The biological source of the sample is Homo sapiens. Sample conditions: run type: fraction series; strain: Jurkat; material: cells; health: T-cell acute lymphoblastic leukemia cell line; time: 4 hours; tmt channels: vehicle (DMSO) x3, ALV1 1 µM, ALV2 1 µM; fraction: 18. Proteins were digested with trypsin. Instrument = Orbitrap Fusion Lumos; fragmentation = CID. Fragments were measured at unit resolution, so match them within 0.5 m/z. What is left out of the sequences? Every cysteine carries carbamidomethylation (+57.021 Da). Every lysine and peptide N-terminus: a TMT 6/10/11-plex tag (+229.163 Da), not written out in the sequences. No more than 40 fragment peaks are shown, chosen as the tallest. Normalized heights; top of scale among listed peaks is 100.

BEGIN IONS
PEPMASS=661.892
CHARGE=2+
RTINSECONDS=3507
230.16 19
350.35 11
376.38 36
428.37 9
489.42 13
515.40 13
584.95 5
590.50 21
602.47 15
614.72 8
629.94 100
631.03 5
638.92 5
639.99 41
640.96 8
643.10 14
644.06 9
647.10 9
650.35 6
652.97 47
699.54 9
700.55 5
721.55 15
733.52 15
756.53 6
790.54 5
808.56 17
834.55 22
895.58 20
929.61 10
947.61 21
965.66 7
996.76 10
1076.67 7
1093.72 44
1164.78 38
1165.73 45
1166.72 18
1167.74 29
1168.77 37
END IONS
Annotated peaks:
376.38 → y1
428.37 → b2
489.42 → y2
515.40 → b3
590.50 → y3
602.47 → b4
652.97 → precursor-H2O^2
721.55 → y4
733.52 → b5
790.54 → y5-H2O
808.56 → y5
834.55 → b6
895.58 → y6
929.61 → b7-H2O
947.61 → b7
996.76 → y7
Interpretation: PTSSMTIK
Match probability: 99%
Chemical formula: C52[13C]8H105N11[15N]2O17S; Calculated monoisotopic mass: 1321.7681 Da; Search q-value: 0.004; Protein: Tumor susceptibility gene 101 protein (TSG101, Q99816); Species: Homo sapiens; Measured neutral mass: 1321.769 Da